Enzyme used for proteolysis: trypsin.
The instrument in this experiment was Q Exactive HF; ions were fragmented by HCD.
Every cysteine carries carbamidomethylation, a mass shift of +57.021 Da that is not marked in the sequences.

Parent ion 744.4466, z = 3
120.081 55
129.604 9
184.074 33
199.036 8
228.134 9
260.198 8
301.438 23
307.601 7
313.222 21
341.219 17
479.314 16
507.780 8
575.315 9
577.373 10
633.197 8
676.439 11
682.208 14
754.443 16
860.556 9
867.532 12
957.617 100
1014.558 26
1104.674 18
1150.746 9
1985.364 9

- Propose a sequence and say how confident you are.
  LGGILGSGVLM[+15.9949]IFPALVFLGLK [0.99]

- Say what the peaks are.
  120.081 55 imm F
129.604 9 ?
184.074 33 ?
199.036 8 ?
228.134 9 b3
260.198 8 y2
301.438 23 ?
307.601 7 ?
313.222 21 a4
341.219 17 b4
479.314 16 y9^2
507.780 8 ?
575.315 9 ?
577.373 10 y5
633.197 8 ?
676.439 11 y6
682.208 14 ?
754.443 16 b9
860.556 9 y8
867.532 12 b10
957.617 100 y9
1014.558 26 b11
1104.674 18 y10
1150.746 9 ?
1985.364 9 ?

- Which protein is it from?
  Transmembrane 4 L six family member 4 (tm4sf4, Q6DBQ4), residues 49 to 70.

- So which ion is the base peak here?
  The ion at m/z 957.617 is y9, corresponding to the last 9 residues (PALVFLGLK), charge 1+.

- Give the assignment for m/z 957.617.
  The signal at m/z 957.617 is annotated y9: the last 9 residues (PALVFLGLK), charge 1+.